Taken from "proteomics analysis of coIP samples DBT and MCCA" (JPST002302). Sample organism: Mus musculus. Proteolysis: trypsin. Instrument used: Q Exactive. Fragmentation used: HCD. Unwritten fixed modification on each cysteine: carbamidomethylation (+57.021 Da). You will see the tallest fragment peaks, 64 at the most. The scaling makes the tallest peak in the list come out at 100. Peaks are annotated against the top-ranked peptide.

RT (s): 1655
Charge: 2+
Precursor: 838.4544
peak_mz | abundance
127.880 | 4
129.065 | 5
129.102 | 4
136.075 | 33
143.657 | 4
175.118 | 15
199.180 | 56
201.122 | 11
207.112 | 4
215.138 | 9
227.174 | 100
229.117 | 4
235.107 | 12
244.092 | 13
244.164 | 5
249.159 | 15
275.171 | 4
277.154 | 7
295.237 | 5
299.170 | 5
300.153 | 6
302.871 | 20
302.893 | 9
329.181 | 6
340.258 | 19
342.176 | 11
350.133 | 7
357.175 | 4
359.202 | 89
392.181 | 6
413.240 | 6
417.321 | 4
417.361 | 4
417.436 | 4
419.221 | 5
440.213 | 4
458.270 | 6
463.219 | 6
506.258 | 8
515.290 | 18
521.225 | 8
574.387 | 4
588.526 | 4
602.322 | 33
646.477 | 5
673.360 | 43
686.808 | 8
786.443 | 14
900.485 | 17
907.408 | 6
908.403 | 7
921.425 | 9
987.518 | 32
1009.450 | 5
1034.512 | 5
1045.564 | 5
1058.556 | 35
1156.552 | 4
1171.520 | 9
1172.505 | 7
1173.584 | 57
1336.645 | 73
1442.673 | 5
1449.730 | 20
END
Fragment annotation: 175.118 (y1); 359.202 (y3); 458.270 (y4); 515.290 (y5); 602.322 (y6); 1173.584 (y12); 1336.645 (y13); 1449.730 (y14); 227.174 (b2); 340.258 (b3); 342.176 (y3-17); 1156.552 (y12-17); 199.180 (a2); 201.122 (int VE-28); 207.112 (int YA-28); 229.117 (int VE); 235.107 (int YA); 249.159 (int IY-28); 277.154 (int IY); 357.175 (int SGVP[Oxidation]); 136.075 (imm Y)
Putative IDs:
* LLIYAASNVESGVP[Oxidation]AR | 0.75